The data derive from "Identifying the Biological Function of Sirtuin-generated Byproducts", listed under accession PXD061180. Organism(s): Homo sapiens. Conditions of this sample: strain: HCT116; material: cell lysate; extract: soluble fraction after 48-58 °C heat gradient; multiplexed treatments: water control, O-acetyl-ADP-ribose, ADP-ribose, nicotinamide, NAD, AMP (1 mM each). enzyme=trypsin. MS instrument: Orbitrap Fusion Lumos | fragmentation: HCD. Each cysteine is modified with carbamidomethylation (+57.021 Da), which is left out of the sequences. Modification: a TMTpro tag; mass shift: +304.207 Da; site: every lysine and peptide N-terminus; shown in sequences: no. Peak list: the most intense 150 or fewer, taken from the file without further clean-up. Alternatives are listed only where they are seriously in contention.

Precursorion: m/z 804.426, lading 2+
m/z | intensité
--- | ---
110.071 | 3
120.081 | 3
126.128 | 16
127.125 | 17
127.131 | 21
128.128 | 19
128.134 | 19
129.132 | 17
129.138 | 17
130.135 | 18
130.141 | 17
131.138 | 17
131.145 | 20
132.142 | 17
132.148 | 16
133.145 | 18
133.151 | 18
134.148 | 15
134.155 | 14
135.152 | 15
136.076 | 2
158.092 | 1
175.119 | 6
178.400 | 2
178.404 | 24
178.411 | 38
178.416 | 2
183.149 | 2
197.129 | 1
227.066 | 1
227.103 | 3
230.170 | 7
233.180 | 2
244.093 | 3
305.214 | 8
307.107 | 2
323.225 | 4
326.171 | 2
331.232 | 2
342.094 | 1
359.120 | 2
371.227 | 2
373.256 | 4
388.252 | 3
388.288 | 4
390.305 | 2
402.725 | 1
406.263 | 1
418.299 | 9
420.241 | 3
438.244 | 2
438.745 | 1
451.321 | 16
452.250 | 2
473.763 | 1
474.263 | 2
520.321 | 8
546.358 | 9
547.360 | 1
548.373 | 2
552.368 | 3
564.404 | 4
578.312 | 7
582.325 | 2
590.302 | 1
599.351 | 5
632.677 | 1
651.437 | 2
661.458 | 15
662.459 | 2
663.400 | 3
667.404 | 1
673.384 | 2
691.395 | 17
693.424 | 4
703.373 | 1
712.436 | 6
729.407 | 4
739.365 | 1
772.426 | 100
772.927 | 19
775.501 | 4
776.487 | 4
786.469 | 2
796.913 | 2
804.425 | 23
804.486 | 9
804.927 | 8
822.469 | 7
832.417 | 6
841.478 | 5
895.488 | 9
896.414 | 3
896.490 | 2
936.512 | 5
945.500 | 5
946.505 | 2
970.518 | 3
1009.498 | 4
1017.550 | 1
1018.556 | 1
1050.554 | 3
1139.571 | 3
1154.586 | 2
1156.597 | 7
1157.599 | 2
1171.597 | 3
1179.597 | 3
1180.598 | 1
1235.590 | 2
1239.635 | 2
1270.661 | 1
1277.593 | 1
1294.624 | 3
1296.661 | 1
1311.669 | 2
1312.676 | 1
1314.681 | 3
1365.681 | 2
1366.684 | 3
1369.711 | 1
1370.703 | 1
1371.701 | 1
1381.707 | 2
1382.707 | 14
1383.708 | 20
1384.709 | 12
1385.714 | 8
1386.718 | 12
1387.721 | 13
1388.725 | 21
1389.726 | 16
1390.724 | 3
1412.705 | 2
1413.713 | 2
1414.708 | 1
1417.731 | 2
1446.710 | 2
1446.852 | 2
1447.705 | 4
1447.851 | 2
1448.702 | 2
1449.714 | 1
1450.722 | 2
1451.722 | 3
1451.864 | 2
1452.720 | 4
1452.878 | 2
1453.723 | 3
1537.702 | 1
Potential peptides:
1) M[Oxidation]WEELPEVVR (0.90)
Calculated monoisotopic mass: 1606.8350 Da | Bonds covered: 7 of 9 | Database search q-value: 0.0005 | Protein: D-beta-hydroxybutyrate dehydrogenase, mitochondrial (BDH1, Q02338) | Residues: 260-269 | Species: Homo sapiens | Order taken from the database: P6-E7
Peak identities: 126.128 = reporter ion; 127.125 = reporter ion; 127.131 = reporter ion; 128.128 = reporter ion; 128.134 = reporter ion; 129.132 = reporter ion; 129.138 = reporter ion; 130.135 = reporter ion; 130.141 = reporter ion; 131.138 = reporter ion; 131.145 = reporter ion; 132.142 = reporter ion; 132.148 = reporter ion; 133.145 = reporter ion; 133.151 = reporter ion; 134.148 = reporter ion; 134.155 = reporter ion; 135.152 = reporter ion; 158.092 = y1-NH3; 175.119 = y1; 305.214 = cleaved tag; 373.256 = y3; 452.250 = b1; 582.325 = y5-NH3; 599.351 = y5; 703.373 = b3-CH4SO; 712.436 = y6; 772.426 = precursor-CH4SO^2; 772.927 = precursor-CH4SO^2 13C; 804.425 = precursor^2; 804.927 = precursor^2 13C; 832.417 = b4-CH4SO; 841.478 = y7; 896.414 = b4; 945.500 = b5-CH4SO; 946.505 = b5-CH4SO 13C; 970.518 = y8; 1009.498 = b5; 1139.571 = y9-NH3; 1156.597 = y9; 1157.599 = y9 13C; 1171.597 = b7-CH4SO; 1235.590 = b7; 1270.661 = b8-CH4SO